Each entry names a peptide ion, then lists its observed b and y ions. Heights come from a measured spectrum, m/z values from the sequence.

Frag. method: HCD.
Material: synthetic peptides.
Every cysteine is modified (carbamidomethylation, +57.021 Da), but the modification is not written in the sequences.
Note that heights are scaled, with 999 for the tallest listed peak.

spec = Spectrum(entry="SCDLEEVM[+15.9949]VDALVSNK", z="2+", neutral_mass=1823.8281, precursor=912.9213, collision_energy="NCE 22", m_z=[147.113, 248.070, 261.156, 348.188, 363.097, 447.256, 476.181, 560.340, 605.224, 631.377, 731.877, 734.266, 746.404, 789.390, 833.335, 845.473, 980.370, 992.508, 1079.438, 1091.577, 1194.465, 1220.619, 1265.502, 1349.662, 1378.587, 1462.746, 1477.655, 1577.773], y=[70, 250, 120, 999, 500, 460, 320, 190, 400, 180, 30, 350, 420, 30, 380, 320, 200, 939, 260, 619, 120, 869, 140, 619, 340, 120, 490, 220], annotation=["y1+", "b2+", "y2+", "y3+", "b3+", "y4+", "b4+", "y5+", "b5+", "y6+", "y13++", "b6+", "y7+", "y14++", "b7+", "y8+", "b8+", "y9+", "b9+", "y10+", "b10+", "y11+", "b11+", "y12+", "b12+", "y13+", "b13+", "y14+"])

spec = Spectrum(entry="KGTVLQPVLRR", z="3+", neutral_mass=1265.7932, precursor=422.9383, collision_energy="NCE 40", m_z=[175.119, 186.124, 314.195, 320.716, 331.220, 384.746, 386.240, 441.288, 444.304, 490.822, 499.324, 541.346, 543.373, 569.856, 640.425, 768.484, 881.568], y=[999, 62, 42, 416, 42, 62, 52, 208, 62, 187, 31, 156, 31, 687, 583, 104, 83], annotation=["y1+", "b2+", "b6++", "y5++", "y2+", "y6++", "b4+", "y7++", "y3+", "y8++", "b5+", "y9++", "y4+", "y10++", "y5+", "y6+", "y7+"])

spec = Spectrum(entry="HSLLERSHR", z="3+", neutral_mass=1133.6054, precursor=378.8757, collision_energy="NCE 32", m_z=[175.119, 200.109, 225.098, 278.159, 312.178, 338.182, 342.680, 368.709, 399.210, 412.225, 451.266, 455.764, 480.754, 499.281, 580.309, 684.354, 736.410, 797.438, 823.442], y=[899, 10, 220, 130, 70, 70, 30, 20, 200, 20, 40, 260, 30, 999, 30, 10, 30, 20, 90], annotation=["y1+", "y3++", "b2+", "y4++", "y2+", "b3+", "y5++", "b6++", "y3+", "b7++", "b4+", "y7++", "b8++", "y8++", "b5+", "y5+", "b6+", "y6+", "b7+"])

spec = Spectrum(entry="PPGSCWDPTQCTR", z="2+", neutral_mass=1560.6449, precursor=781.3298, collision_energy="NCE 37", m_z=[175.119, 195.113, 252.134, 276.167, 339.166, 436.197, 499.197, 564.256, 612.250, 665.304, 732.803, 762.356, 800.303, 877.383, 1063.463, 1223.493, 1310.525, 1367.547, 1464.599], y=[60, 30, 20, 30, 30, 40, 20, 30, 20, 30, 100, 999, 140, 120, 90, 50, 40, 110, 60], annotation=["y1+", "b2+", "b3+", "y2+", "b4+", "y3+", "b5+", "y4+", "y9++", "y5+", "y12++", "y6+", "b7+", "y7+", "y8+", "y9+", "y10+", "y11+", "y12+"])

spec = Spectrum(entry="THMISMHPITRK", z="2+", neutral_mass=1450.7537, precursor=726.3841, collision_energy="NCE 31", m_z=[147.113, 239.114, 303.214, 370.154, 404.262, 483.238, 541.811, 570.270, 607.331, 614.398, 653.331, 675.860, 701.311, 751.457, 838.370, 882.498, 969.530, 1048.507, 1082.614, 1213.654], y=[30, 999, 40, 789, 40, 180, 20, 80, 290, 490, 80, 160, 70, 280, 140, 160, 589, 20, 500, 659], annotation=["y1+", "b2+", "y2+", "b3+", "y3+", "b4+", "y9++", "b5+", "y10++", "y5+", "b11++", "y11++", "b6+", "y6+", "b7+", "y7+", "y8+", "b9+", "y9+", "y10+"])